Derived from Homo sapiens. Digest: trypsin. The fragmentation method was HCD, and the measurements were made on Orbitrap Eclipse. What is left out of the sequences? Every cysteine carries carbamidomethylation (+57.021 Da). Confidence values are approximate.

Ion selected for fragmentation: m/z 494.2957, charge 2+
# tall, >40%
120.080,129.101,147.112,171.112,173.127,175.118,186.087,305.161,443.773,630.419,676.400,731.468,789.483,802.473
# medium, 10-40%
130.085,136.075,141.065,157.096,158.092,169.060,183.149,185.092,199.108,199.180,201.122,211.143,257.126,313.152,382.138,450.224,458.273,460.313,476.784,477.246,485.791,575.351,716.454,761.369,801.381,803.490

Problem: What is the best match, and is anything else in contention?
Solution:
1. TPLTSITVR | strong, 95%

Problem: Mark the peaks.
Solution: 175.118 (y(1)), 575.351 (y(5)), 676.400 (y(6)), 789.483 (y(7)), 443.773 (y(8)^2+), 199.108 (b(2)), 158.092 (y(1)-NH3), 171.112 (a(2))